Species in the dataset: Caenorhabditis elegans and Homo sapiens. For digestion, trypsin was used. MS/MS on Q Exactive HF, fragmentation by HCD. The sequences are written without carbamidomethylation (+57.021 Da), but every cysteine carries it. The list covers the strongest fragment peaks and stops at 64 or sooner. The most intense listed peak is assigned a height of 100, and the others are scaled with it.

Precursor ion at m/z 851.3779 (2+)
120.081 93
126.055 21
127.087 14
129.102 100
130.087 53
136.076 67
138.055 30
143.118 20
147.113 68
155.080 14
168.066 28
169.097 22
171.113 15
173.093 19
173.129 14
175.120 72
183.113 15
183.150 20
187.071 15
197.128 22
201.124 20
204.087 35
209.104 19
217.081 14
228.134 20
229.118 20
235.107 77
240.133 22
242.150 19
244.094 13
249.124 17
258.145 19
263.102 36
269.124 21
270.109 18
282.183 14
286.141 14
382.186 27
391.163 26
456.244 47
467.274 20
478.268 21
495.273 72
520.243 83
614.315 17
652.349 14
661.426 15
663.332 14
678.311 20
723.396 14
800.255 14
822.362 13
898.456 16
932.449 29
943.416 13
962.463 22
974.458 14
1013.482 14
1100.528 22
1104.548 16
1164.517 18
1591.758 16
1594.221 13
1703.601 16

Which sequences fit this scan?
{"DFQFSDGNLGTPM[Oxidation]EK": "99%"}

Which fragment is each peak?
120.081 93 imm F
126.055 21 none
127.087 14 none
129.102 100 y1-H2O
130.087 53 y1-NH3
136.076 67 none
138.055 30 none
143.118 20 none
147.113 68 y1
155.080 14 none
168.066 28 none
169.097 22 none
171.113 15 none
173.093 19 none
173.129 14 none
175.120 72 none
183.113 15 none
183.150 20 none
187.071 15 none
197.128 22 none
201.124 20 none
204.087 35 none
209.104 19 none
217.081 14 none
228.134 20 none
229.118 20 none
235.107 77 a2
240.133 22 none
242.150 19 none
244.094 13 none
249.124 17 none
258.145 19 y2-H2O
263.102 36 b2
269.124 21 none
270.109 18 none
282.183 14 none
286.141 14 none
382.186 27 none
391.163 26 b3
456.244 47 y4-CH4SO
467.274 20 none
478.268 21 none
495.273 72 none
520.243 83 y4
614.315 17 y6-CH4SO
652.349 14 none
661.426 15 none
663.332 14 none
678.311 20 y6
723.396 14 none
800.255 14 none
822.362 13 none
898.456 16 y9-CH4SO
932.449 29 none
943.416 13 none
962.463 22 y9
974.458 14 none
1013.482 14 none
1100.528 22 y11-CH4SO
1104.548 16 none
1164.517 18 y11
1591.758 16 none
1594.221 13 none
1703.601 16 none

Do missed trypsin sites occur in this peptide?
Missed cleavages: none.

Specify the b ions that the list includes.
b2 and b3.

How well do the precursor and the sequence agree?
Computed m/z 851.3749, giving +3.6 ppm error.

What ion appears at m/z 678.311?
m/z 678.311: y6, the last 6 residues (GTPMEK), charge 1+.